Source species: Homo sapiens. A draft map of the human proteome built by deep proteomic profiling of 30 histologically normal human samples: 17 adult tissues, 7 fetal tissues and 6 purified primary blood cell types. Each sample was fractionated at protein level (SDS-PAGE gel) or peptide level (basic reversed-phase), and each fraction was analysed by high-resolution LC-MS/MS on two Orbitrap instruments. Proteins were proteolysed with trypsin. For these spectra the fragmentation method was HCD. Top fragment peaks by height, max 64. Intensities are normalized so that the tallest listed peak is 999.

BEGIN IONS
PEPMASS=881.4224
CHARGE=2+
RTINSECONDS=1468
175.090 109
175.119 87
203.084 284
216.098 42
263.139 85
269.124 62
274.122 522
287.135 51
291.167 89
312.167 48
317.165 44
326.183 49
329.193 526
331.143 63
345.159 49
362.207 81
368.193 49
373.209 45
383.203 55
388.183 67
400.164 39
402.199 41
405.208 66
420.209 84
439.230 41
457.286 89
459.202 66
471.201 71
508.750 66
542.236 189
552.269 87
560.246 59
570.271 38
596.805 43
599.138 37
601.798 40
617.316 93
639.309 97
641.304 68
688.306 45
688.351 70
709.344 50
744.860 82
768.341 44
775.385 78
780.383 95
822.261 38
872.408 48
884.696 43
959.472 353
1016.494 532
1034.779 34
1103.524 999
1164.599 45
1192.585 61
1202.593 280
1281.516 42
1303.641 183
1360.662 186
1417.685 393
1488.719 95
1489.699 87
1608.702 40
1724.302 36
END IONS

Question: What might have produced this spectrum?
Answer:
#1 MAAAGGTVSGPSSAC[+57.0215]KPGR: 99%

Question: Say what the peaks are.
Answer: 1103.524 is y11; 1016.494 is y10; 329.193 is y3; 274.122 is b3; 1417.685 is y15; 959.472 is y9; 203.084 is b2; 1202.593 is y12; 542.236 is b7-H2O; 1360.662 is y14; 1303.641 is y13; 175.090 is a2; 1488.719 is y16; 780.383 is y17++; 617.316 is y5; 457.286 is y4; 175.119 is y1; 552.269 is y11++; 744.860 is y16++; 775.385 is y7; 688.351 is y6; 641.304 is b8-H2O; 508.750 is y10++; 459.202 is b6; 560.246 is b7; 287.135 is int. AGGT; 709.344 is y15++; 345.159 is b4; 872.408 is p-H2O++; 312.167 is y3-NH3; 317.165 is a4; 216.098 is int. GGT; 601.798 is y12++

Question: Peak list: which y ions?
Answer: y1, y3, y4, y5, y6, y7, y9, y10, y11, y12, y13, y14, y15, y16 and y17.

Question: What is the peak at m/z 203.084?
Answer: The peak at m/z 203.084 is the ion b2, which here means the first 2 residues (MA), charge 1+.

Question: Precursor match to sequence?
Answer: Compared with the calculated m/z (881.4222), the error amounts to +0.3 ppm.

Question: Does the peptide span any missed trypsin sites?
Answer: None.